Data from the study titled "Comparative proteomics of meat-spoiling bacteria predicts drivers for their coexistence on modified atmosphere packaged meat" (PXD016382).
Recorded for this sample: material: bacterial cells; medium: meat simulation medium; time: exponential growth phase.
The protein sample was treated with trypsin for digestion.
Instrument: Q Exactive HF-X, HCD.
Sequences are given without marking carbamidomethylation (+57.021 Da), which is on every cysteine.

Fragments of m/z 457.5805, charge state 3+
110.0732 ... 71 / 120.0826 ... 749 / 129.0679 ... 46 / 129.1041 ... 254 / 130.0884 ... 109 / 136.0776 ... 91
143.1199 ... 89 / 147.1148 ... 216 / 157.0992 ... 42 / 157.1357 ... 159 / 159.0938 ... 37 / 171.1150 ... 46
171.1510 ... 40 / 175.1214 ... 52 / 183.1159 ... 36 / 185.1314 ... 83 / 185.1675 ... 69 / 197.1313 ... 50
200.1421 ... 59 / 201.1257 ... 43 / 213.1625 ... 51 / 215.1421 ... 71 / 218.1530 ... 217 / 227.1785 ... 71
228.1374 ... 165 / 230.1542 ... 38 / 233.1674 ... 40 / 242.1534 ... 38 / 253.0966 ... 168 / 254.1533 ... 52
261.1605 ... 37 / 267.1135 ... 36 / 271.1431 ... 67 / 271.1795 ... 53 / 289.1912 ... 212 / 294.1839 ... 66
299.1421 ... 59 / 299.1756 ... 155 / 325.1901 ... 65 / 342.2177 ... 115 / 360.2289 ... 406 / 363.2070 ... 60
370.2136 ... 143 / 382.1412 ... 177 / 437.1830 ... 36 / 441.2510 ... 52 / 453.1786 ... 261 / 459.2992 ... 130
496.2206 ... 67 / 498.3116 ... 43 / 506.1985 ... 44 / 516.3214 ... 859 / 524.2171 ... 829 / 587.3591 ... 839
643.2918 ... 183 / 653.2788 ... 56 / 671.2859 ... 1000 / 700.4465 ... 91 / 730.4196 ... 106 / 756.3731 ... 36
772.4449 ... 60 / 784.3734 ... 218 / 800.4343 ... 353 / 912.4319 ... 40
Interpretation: DHEAAFLAGVAAAK, 0.99
Modifications: none; Calculated monoisotopic mass: 1369.6990 Da; Intensity explained: 83%; Bond coverage: 12 of 13; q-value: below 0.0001; Stretches of unproven order: D1-H2
Explained peaks: {"immonium H": 110.0732, "immonium F": 120.0826, "internal AG": 129.0679, "y1-H2O": 129.1041, "y1-NH3": 130.0884, "internal VA-CO": 143.1199, "y1": 147.1148, "internal GV": 157.0992, "internal LA-CO": 157.1357, "internal VA": 171.1150, "internal LA": 185.1314, "y2-H2O": 200.1421, "y2-NH3": 201.1257, "y2": 218.1530, "internal AGV": 228.1374, "y5²⁺": 230.1542, "internal LAG": 242.1534, "b2": 253.0966, "internal HE": 267.1135, "y3-H2O": 271.1795, "y3": 289.1912, "y7²⁺": 294.1839, "internal AGVA": 299.1756, "y4-H2O": 342.2177, "y4": 360.2289, "b3": 382.1412, "b4": 453.1786, "y5": 459.2992, "a5": 496.2206, "y6": 516.3214, "b5": 524.2171, "y7": 587.3591, "a6": 643.2918, "b6-H2O": 653.2788, "b6": 671.2859, "y8": 700.4465, "a7": 756.3731, "b7": 784.3734, "b9": 912.4319}